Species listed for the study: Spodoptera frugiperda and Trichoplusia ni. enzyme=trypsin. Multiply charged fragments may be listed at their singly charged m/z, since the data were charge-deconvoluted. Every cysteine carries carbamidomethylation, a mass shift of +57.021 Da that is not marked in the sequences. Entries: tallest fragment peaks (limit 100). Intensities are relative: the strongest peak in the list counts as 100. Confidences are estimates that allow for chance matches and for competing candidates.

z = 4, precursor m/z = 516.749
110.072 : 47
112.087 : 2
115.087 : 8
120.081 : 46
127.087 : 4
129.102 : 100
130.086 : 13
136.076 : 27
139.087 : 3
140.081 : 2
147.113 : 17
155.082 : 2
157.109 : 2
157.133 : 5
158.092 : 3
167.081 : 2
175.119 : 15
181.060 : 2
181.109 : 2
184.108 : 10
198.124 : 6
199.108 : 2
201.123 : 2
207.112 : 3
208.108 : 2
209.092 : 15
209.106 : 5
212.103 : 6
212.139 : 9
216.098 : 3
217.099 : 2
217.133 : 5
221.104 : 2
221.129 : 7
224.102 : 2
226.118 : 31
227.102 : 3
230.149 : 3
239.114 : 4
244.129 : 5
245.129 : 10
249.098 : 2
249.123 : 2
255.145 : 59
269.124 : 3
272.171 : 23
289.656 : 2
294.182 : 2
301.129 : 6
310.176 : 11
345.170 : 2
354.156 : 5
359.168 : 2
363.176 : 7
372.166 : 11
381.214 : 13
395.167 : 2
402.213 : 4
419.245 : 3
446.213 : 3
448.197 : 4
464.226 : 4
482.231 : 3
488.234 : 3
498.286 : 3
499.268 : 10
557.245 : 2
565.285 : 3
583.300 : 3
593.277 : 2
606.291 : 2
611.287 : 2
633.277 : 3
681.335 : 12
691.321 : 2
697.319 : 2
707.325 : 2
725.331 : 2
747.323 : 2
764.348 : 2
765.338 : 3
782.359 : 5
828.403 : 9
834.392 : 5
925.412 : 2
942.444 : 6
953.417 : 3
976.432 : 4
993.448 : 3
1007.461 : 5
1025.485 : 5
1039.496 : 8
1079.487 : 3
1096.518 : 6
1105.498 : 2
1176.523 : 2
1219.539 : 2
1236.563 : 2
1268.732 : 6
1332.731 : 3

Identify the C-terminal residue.
That is lysine (K).

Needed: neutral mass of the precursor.
With 1.00728 as the proton mass, (m/z − 1.00728) × 4 = 2062.967 Da.

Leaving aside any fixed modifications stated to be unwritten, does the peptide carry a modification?
Nope.

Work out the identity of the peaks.
147.113 [y1 +K] | 310.176 [y2 +Y] | 381.214 [y3 +A] | 681.335 [y5 +YH] | 828.403 [y6 +F] | 942.444 [y7 +N] | 1039.496 [y8 +P] | 1096.518 [y9 +G] | 244.129 [b2 +DK] | 1025.485 [b9] | 1236.563 [b11 +PN] | 129.102 [y1-H2O] | 130.086 [y1-NH3] | 925.412 [y7-NH3] | 1079.487 [y9-NH3] | 226.118 [b2-H2O] | 227.102 [b2-NH3] | 345.170 [b6-H2O++] | 1007.461 [b9-H2O] | 1105.498 [b10-NH3] | 1219.539 [b11-NH3] | 765.338 [b13-NH3++] | 269.124 [int(NGP)] | 359.168 [int(PNF)] | 363.176 [int(PQH)] | 372.166 [int(YHA)] | 448.197 [int(FYH)] | 464.226 [int(PQHT)] | 725.331 [int(PQHTFN)] | 110.072 [Imm-H] | 120.081 [Imm-F] | 136.076 [Imm-Y]

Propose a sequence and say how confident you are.
DKPQHTFNGPNFYHAYK, probability 99%

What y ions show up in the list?
y1, y2, y3, y5, y6, y7, y8 and y9.

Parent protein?
N-like protein (A0A2L1K0W3, Spodoptera frugiperda), residues 16 to 32; the same sequence is also encoded elsewhere (other genes: 1).

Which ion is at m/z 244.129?
At m/z 244.129 the ion is b2, which denotes the first 2 residues (DK), charge 1+.

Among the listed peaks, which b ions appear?
b2, b9 and b11.